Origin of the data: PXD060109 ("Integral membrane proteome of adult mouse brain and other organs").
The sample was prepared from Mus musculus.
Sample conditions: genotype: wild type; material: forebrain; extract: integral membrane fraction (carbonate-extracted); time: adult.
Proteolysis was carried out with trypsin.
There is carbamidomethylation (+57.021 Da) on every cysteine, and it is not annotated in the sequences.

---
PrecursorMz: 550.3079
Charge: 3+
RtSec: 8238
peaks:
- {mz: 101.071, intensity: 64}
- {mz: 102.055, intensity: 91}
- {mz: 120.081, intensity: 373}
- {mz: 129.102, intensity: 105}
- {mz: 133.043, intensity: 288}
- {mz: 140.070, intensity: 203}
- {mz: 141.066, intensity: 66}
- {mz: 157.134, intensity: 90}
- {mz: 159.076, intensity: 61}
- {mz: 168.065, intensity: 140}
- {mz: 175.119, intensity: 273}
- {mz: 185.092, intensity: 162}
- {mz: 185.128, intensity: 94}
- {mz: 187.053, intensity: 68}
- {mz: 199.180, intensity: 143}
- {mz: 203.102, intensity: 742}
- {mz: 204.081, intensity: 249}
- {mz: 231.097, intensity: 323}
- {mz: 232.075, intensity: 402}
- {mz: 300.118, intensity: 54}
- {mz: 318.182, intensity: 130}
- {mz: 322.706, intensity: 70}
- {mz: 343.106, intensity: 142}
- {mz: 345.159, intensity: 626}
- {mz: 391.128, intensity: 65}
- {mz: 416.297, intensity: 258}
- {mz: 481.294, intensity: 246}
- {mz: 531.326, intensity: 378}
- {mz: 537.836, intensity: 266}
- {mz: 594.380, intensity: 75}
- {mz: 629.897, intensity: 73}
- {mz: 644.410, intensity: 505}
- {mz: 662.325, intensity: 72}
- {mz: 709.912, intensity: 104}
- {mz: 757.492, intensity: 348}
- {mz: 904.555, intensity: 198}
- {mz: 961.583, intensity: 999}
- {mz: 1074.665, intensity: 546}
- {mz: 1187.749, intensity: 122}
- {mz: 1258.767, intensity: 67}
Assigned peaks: 175.12 (y1), 416.30 (y3), 531.33 (y4), 644.41 (y5), 322.71 (y5²⁺), 757.49 (y6), 904.56 (y7), 961.58 (y8), 481.29 (y8²⁺), 1074.67 (y9), 537.84 (y9²⁺), 1187.75 (y10), 594.38 (y10²⁺), 629.90 (y11²⁺), 709.91 (y12²⁺), 231.10 (b2), 391.13 (b3), 203.10 (a2), 157.13 (int. AL-CO), 185.13 (int. AL), 204.08 (int. CA-CO), 232.08 (int. CA), 318.18 (int. LGF), 345.16 (int. CAL), 102.06 (immonium E), 120.08 (immonium F), 133.04 (immonium C(cam))
Assignment: TECALLGFLLDLKR (very strong)
Explained intensity: 85%
Bonds covered: 11 of 13
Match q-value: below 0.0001
Source protein: Plasma membrane calcium-transporting ATPase 1 (Atp2b1, G5E829)
Protein positions: 545-558
Taxon: Mus musculus
Measured neutral mass: 1647.902 Da